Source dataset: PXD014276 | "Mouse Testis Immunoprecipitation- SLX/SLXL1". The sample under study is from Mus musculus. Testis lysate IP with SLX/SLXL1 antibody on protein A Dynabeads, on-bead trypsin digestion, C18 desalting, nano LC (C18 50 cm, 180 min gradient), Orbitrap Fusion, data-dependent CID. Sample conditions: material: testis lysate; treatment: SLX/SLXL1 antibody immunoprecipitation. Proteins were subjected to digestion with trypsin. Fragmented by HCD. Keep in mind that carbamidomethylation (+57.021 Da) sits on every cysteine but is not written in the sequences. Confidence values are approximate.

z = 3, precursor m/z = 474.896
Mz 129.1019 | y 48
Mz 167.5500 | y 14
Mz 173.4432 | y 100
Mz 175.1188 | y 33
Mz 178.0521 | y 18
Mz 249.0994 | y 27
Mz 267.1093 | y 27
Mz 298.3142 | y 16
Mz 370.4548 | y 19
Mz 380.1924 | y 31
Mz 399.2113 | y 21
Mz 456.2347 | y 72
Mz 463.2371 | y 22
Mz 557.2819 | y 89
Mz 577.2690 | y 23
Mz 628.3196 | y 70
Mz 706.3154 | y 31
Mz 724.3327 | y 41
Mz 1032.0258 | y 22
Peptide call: EHLTNEAATGSHR
P(correct): 99%
Modified residues: none | Elemental formula: C57H91N21O22 | Matched intensity: 67% | Bond coverage: 8 of 12 | Source protein: Uveal autoantigen with coiled-coil domains and ankyrin repeats (Uaca, Q8CGB3) | Protein's organism: Mus musculus | Neutral mass: 1421.666 Da
Fragment annotation: 175.1188 -> y1; 249.0994 -> b2-H2O; 267.1093 -> b2; 380.1924 -> b3; 399.2113 -> y3; 456.2347 -> y4; 463.2371 -> b4-H2O; 557.2819 -> y5; 577.2690 -> b5-H2O; 628.3196 -> y6; 706.3154 -> b6-H2O; 724.3327 -> b6